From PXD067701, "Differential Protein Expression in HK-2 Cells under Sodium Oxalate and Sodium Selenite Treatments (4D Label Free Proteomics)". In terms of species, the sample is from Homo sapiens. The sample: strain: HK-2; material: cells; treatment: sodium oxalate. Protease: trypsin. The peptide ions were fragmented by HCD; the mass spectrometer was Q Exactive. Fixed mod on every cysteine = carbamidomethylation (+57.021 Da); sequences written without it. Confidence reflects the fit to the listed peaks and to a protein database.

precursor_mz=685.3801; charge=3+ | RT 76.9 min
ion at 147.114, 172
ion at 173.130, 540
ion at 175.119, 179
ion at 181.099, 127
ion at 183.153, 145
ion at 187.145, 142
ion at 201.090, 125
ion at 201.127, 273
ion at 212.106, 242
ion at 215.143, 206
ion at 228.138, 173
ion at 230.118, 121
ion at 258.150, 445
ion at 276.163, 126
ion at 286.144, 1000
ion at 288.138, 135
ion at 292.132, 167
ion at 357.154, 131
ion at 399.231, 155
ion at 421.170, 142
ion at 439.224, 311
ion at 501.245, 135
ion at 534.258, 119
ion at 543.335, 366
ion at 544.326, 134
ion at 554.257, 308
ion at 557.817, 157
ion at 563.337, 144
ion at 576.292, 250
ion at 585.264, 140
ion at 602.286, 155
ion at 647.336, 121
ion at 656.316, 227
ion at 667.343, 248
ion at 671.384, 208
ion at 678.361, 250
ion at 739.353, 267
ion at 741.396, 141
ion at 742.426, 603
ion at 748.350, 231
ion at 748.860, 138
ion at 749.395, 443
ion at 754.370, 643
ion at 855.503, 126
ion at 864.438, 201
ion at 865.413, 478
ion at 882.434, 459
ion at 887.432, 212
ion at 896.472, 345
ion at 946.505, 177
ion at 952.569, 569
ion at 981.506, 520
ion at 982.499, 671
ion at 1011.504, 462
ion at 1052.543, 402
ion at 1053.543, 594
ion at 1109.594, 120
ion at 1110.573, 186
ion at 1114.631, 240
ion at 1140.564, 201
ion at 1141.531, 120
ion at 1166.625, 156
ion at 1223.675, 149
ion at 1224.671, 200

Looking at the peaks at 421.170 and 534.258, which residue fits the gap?
The step is 113.088; leucine or isoleucine (L/I) has residue mass 113.084 and matches it.

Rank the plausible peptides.
- YQELLVNQNPIAQPLASR (prob. 0.99)

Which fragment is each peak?
175.119 y1, 292.132 b2, 421.170 b3, 534.258 b4, 543.335 y5, 647.336 b5, 671.384 y6, 742.426 y7, 855.503 y8, 952.569 y9

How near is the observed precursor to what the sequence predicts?
The calculated m/z is 685.3725, so the error is +11.1 ppm.

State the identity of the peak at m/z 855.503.
Ion y8 is the peak at m/z 855.503: the last 8 residues (IAQPLASR), charge 1+.

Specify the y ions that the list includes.
y1, y5, y6, y7, y8 and y9.

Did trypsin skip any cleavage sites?
Missed sites: 0.